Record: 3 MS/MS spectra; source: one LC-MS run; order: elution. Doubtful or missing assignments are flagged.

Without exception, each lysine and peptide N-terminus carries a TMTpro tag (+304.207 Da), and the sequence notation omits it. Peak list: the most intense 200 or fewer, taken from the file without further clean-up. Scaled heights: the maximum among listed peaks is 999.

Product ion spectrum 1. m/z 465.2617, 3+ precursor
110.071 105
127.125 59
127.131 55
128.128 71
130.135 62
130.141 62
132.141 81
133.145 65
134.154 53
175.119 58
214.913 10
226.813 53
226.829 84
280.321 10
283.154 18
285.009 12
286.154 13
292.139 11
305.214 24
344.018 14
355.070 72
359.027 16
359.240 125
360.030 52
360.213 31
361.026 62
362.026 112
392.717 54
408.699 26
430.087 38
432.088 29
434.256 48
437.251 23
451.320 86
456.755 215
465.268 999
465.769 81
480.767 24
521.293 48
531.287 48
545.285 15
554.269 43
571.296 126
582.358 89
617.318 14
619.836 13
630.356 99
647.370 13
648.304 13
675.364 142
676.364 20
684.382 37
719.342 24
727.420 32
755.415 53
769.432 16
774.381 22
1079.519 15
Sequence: ESPGHMK 75%
Fragment ions: 451.320 (y1) | 582.358 (y2) | 360.213 (y3++) | 437.251 (y5++) | 480.767 (y6++) | 434.256 (b1) | 521.293 (b2) | 675.364 (b4) | 647.370 (a4) | 292.139 (internal PGH) | 110.071 (Imm-H) | 305.214 (cleaved tag) | 127.125 (tag reporter) | 127.131 (tag reporter) | 128.128 (tag reporter) | 130.135 (tag reporter) | 130.141 (tag reporter) | 132.141 (tag reporter) | 133.145 (tag reporter) | 134.154 (tag reporter) | 676.364 (b4 13C)

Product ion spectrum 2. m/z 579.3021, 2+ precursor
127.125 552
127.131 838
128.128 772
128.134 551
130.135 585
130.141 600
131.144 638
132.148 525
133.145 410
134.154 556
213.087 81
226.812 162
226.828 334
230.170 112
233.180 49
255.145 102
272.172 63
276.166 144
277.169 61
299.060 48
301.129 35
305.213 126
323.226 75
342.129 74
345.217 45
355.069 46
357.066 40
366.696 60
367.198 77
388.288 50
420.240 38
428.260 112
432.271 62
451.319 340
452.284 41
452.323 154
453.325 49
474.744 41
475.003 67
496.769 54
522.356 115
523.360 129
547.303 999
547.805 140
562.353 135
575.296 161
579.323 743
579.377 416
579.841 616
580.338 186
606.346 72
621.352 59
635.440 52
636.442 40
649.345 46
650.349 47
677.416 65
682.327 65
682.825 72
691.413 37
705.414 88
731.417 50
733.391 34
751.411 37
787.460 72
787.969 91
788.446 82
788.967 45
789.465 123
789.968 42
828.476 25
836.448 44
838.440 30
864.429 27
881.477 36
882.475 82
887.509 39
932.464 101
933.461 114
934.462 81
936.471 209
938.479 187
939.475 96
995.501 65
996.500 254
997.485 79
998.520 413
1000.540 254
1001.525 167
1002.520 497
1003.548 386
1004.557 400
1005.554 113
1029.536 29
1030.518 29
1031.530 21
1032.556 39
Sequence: unidentified

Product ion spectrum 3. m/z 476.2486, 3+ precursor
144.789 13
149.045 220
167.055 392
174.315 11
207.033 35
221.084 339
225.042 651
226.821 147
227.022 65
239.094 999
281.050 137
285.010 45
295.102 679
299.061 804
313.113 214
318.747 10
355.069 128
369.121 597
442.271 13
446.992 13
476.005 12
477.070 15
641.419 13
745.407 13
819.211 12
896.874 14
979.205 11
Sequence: unidentified

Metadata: Derived from Bdellovibrio bacteriovorus HD100. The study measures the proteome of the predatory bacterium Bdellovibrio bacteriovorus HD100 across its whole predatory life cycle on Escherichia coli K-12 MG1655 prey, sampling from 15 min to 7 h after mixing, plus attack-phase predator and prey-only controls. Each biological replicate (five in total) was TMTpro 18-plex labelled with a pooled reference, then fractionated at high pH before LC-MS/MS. The proteins were cleaved with trypsin. Note that the instrument was Orbitrap Fusion Lumos.